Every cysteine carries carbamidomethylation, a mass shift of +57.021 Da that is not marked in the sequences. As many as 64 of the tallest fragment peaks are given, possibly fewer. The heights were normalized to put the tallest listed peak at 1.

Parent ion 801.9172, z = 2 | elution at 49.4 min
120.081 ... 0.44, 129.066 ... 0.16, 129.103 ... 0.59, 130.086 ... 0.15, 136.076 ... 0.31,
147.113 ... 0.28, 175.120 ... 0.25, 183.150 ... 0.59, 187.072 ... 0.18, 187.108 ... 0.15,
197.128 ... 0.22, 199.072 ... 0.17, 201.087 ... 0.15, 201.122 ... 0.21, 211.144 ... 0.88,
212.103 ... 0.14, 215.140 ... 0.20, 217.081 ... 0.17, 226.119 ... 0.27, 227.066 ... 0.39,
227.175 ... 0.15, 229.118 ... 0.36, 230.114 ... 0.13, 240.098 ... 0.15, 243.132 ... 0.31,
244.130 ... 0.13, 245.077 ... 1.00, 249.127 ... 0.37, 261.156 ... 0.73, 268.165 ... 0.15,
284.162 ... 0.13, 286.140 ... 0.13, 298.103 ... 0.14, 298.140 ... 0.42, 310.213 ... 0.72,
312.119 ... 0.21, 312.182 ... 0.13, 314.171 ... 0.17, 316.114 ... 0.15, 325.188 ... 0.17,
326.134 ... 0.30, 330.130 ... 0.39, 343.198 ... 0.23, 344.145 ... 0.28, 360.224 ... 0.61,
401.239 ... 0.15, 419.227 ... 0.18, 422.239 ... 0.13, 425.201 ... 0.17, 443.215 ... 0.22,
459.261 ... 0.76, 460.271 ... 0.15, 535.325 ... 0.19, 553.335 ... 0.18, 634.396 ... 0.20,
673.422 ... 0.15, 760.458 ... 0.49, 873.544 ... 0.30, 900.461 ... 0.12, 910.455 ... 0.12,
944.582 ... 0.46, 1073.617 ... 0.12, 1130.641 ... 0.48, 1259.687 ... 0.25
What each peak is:
| m/z | ion |
|---|---|
| 147.113 | y1+ |
| 261.156 | y2+ |
| 360.224 | y3+ |
| 673.422 | y6+ |
| 760.458 | y7+ |
| 873.544 | y8+ |
| 944.582 | y9+ |
| 1073.617 | y10+ |
| 1130.641 | y11+ |
| 1259.687 | y12+ |
| 245.077 | b2+ |
| 344.145 | b3+ |
| 129.103 | y1-H2O+ |
| 130.086 | y1-NH3+ |
| 244.130 | y2-NH3+ |
| 343.198 | y3-NH3+ |
| 227.066 | b2-H2O+ |
| 326.134 | b3-H2O+ |
| 217.081 | a2+ |
| 286.140 | VEG internal |
| 298.103 | EGE-H2O internal |
| 314.171 | EAL internal |
| 316.114 | EGE internal |
| 401.239 | STLV internal |
ID: EDVEGEALSTLVVNK - near certain
Monoisotopic mass: 1601.8148 Da
Precursor error: +3.1 ppm
Intensity explained: 43%
Backbone bonds with an ion: 11 of 14
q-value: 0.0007
Protein's organism: Streptomyces peucetius
Neutral mass: 1601.820 Da

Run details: Species sampled: Streptomyces peucetius subsp. caesius. Protein cleavage by trypsin. The mass spectrometer used was Q Exactive HF, with HCD as the fragmentation method.